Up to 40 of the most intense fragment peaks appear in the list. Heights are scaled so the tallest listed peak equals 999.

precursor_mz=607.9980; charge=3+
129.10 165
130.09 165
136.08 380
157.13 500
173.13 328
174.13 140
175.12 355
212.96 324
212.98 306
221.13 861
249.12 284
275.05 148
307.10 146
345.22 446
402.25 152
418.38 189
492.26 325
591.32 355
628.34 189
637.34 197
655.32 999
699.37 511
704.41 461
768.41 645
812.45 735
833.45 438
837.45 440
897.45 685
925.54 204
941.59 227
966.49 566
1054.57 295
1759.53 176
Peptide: AIGKVDDLLELYM(ox)GIR (99%)
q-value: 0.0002
Protein: PDZ domain-containing protein GIPC2 (GIPC2, Q1JQD4)
Residues: 246-261
Organism: Bos taurus
Measured neutral mass: 1820.972 Da
Order not shown by the fragments: A1-D7, G14-I15
Peak annotations: 175.12 [y1]; 345.22 [y3]; 492.26 [y4]; 655.32 [y5]; 768.41 [y6]; 897.45 [y7]; 699.37 [b7]; 812.45 [b8]; 925.54 [b9]; 1054.57 [b10]; 591.32 [y5-CH4SO]; 704.41 [y6-CH4SO]; 833.45 [y7-CH4SO]; 157.13 [a2]; 136.08 [immonium Y]

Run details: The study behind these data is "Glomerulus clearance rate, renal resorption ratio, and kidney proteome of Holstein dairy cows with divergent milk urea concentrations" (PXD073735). The sample was sourced from Bos taurus. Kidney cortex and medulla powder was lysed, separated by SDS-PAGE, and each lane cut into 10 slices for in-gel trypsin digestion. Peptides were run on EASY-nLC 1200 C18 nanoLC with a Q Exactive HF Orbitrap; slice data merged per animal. Sample conditions: strain: German Holstein; material: kidney cortex and medulla; medium: total mixed ration, 15% crude protein. Digestion protease: trypsin. Spectra from Q Exactive HF.